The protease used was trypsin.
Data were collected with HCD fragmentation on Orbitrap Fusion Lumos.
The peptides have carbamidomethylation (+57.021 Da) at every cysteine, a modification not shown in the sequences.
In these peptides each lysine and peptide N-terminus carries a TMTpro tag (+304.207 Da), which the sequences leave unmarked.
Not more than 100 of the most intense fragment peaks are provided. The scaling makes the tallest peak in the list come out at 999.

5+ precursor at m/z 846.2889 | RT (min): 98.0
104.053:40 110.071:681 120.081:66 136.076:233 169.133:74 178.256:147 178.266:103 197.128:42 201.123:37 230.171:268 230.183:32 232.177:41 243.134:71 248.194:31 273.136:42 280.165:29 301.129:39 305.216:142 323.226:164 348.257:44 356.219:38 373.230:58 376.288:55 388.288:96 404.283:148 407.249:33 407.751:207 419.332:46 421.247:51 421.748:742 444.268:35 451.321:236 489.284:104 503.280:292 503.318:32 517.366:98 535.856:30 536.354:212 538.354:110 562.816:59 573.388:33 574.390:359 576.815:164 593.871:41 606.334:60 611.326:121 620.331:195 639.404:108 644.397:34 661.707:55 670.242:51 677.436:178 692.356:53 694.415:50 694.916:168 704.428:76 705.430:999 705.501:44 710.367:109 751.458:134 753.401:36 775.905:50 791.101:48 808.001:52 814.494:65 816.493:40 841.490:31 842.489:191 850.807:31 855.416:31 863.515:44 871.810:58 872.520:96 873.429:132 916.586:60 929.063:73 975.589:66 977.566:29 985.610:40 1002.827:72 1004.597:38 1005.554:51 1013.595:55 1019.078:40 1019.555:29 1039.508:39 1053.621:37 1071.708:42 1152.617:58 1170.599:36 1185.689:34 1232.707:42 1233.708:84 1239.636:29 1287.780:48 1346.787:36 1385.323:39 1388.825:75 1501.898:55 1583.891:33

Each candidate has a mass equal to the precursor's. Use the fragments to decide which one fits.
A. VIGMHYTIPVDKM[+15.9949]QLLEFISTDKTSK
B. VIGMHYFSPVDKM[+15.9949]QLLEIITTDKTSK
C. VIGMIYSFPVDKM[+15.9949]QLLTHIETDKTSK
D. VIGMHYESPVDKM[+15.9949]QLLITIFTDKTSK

B fits best.

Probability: 99%
Peak annotations: 451.321 y1, 538.354 y2, 639.404 y3, 1071.708 y4, 536.354 y4++, 593.871 y5++, 1287.780 y6, 644.397 y6++, 1388.825 y7, 694.916 y7++, 1501.898 y8, 751.458 y8++, 808.001 y9++, 872.520 y10++, 929.063 y11++, 985.610 y12++, 404.283 b1, 517.366 b2, 574.390 b3, 705.430 b4, 842.489 b5, 421.748 b5++, 1005.554 b6, 503.280 b6++, 1152.617 b7, 576.815 b7++, 620.331 b8++, 775.905 b11++, 661.707 b12+++, 753.401 b14+++, 791.101 b15+++, 871.810 b17+++, 863.515 y10-H2O++, 611.326 b8-H2O++, 376.288 a1, 677.436 a4, 814.494 a5, 169.133 int. PV-CO, 197.128 int. PV, 243.134 int. LE, 273.136 int. HY-CO, 301.129 int. HY, 356.219 int. LLE, 1019.555 int. PVDKM[+15.9949]Q, 104.053 immonium M, 110.071 immonium H, 120.081 immonium F, 136.076 immonium Y, 305.216 cleaved tag